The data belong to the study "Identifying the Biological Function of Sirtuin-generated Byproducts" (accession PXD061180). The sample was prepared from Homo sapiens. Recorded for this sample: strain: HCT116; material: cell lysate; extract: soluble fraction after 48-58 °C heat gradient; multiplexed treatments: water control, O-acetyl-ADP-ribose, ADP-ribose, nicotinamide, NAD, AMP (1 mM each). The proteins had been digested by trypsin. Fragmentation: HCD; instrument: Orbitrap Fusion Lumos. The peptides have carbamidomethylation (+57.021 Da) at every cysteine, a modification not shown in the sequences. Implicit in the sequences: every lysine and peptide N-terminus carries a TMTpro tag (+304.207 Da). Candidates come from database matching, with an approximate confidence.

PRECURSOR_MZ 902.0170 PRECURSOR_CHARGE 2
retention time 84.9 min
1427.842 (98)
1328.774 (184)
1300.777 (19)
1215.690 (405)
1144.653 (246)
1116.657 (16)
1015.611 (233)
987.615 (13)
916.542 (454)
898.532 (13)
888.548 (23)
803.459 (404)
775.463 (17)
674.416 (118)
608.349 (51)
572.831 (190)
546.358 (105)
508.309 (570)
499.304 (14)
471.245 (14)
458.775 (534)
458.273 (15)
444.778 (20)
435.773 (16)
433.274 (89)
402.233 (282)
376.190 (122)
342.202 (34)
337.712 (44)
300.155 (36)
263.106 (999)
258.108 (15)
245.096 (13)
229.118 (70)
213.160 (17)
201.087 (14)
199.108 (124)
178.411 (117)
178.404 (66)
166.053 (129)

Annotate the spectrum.
y1 +M[+15.9949]	166.053
y2 +P	263.106
y3 +L	376.190
b1 +Q	433.274
b2 +I	546.358
b3 +Q	674.416
b4 +E	803.459
b5 +L	916.542
b6 +V	1015.611
b7 +E	1144.653
b8 +A	1215.690
b9 +I	1328.774
b10 +V	1427.842
y2-CH4SO	199.108
y2-H2O	245.096
b5-H2O	898.532
a4	775.463
a5	888.548
a6	987.615
a7	1116.657
a9	1300.777
EA internal	201.087
LV internal	213.160
VE internal	229.118
QE internal	258.108
VEA internal	300.155
ELV internal	342.202
ELVE internal	471.245

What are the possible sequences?
QIQELVEAIVLPM[+15.9949] [95%]

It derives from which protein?
26S proteasome regulatory subunit 6A (PSMC3, P17980), residues 194 to 206.

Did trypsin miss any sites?
Missed cleavages: none.

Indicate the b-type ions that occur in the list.
b1, b2, b3, b4, b5, b6, b7, b8, b9 and b10.